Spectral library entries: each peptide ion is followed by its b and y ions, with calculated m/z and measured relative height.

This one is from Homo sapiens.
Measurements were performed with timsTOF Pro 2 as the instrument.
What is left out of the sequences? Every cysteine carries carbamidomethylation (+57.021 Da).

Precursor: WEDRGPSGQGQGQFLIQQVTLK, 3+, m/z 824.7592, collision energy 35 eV
[361.245,239] "y3"
[431.156,319] "b3"
[460.313,389] "y4"
[545.337,378] "y9^2"
[588.372,277] "y5"
[599.765,348] "b11^2"
[609.366,236] "y10^2"
[628.276,513] "b12^2"
[637.877,437] "y11^2"
[644.279,274] "b5"
[692.305,1000] "b13^2"
[716.430,628] "y6"
[730.417,472] "y13^2"
[765.840,389] "b14^2"
[822.382,419] "b15^2"
[828.363,59] "b7"
[829.514,177] "y7"
[914.999,481] "y17^2"
[942.598,339] "y8"
[942.953,269] "b17^2"
[1013.444,174] "b9"
[1056.516,307] "b19^2"
[1070.465,233] "b10"
[1079.074,354] "y20^2"
[1089.667,381] "y9"
[1163.582,236] "b21^2"
[1198.524,209] "b11"
[1217.725,295] "y10"
[1255.545,269] "b12"
[1274.747,401] "y11"
[1383.604,106] "b13"
[1402.805,209] "y12"
[1643.756,186] "b15"

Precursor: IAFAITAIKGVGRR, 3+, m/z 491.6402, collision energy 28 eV
[332.197,290] "b3"
[388.242,418] "y3"
[403.234,135] "b4"
[479.301,401] "y9^2"
[535.843,307] "y10^2"
[544.331,292] "y5"
[571.362,544] "y11^2"
[571.850,335] "b12^2"
[644.896,405] "y12^2"
[672.426,131] "y6"
[680.415,1000] "y13^2"
[785.510,159] "y7"
[856.548,190] "y8"

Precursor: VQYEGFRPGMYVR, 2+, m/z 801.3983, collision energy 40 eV
[228.134,576] "b2"
[391.198,1000] "b3"
[520.240,791] "b4"
[577.262,898] "b5"
[1082.556,491] "y9"
[1211.599,525] "y10"
[1374.662,316] "y11"

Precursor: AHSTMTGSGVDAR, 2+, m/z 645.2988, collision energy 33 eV
[604.305,1000] "y6"
[661.326,236] "y7"
[893.415,785] "y9"
[994.462,396] "y10"
[1044.442,604] "b11"
[1081.494,826] "y11"

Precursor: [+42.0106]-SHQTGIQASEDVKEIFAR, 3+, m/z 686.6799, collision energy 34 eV
[393.224,259] "y3"
[395.167,328] "b3"
[397.693,62] "b7^2"
[431.761,498] "y7^2"
[433.212,417] "b8^2"
[496.215,246] "b4"
[506.309,669] "y4"
[553.237,469] "b5"
[597.312,475] "y10^2"
[635.351,197] "y5"
[648.297,449] "b12^2"
[666.321,626] "b6"
[696.859,492] "y12^2"
[753.402,567] "y13^2"
[763.446,295] "y6"
[794.379,479] "b7"
[832.436,1000] "y15^2"
[862.515,348] "y7"
[865.416,252] "b8"
[896.465,452] "y16^2"
[952.448,275] "b9"
[977.541,269] "y8"
[1106.584,302] "y9"
[1196.518,236] "b11"
[1264.653,338] "y11"
[1295.586,318] "b12"

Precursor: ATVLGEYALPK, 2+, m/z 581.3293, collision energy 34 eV
[244.166,591] "y2"
[357.250,688] "y3"
[428.287,554] "y4"
[591.350,637] "y5"
[720.393,582] "y6"
[734.372,414] "b7"
[777.414,582] "y7"
[890.498,1000] "y8"
[989.567,219] "y9"

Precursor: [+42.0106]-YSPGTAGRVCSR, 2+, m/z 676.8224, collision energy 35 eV
[262.151,414] "y2"
[548.235,594] "b5"
[676.294,1000] "b7"
[677.351,498] "y5"
[805.410,241] "y7"
[931.463,602] "b9"
[1060.532,276] "y10"